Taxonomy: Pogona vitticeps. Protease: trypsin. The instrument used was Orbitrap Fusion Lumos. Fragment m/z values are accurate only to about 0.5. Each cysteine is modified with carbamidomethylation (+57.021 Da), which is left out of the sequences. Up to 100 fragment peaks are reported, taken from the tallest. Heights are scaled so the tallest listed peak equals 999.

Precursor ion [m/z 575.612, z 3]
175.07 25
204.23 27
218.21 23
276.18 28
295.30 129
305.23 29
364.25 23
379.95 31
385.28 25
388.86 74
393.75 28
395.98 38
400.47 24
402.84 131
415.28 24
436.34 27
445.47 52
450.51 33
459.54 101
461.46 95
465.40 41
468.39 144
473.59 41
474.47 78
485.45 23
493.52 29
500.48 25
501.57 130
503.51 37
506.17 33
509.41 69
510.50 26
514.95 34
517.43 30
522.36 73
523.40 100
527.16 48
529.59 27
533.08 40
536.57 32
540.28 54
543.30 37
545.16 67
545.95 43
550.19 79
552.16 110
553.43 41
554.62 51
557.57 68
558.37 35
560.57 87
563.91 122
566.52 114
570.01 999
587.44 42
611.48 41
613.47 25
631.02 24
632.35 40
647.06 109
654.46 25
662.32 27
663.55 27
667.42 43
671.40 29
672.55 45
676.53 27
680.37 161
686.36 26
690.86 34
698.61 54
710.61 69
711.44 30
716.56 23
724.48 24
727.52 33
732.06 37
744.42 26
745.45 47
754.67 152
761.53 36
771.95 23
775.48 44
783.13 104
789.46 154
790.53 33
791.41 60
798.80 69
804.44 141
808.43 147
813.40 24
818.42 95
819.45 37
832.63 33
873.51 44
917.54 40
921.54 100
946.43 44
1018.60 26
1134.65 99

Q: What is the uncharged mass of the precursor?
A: Applying (m/z − 1.00728) × 3 yields 1723.814 Da.

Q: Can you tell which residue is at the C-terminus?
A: K (lysine).

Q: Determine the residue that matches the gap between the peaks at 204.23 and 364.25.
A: A difference of 160.02 is observed; it matches cysteine (C) with carbamidomethylation, residue mass 160.03.

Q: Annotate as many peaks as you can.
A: y2 204.23 | y3 364.25 | b7++ 402.84 | b8++ 459.54 | y8++ 461.46 | b9++ 523.40 | y5 552.16 | precursor-H2O+++ 570.01 | y11++ 647.06 | y6-H2O 662.32 | y6 680.37 | y13++ 754.67 | y14++ 783.13 | b7 804.44 | y7 808.43 | b8 917.54 | y8 921.54

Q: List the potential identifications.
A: CGSKAYHLQKSTCGK, confident

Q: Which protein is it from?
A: Ribosomal protein L37 (RPL37, A0ABM5FU34), residues 22 to 36.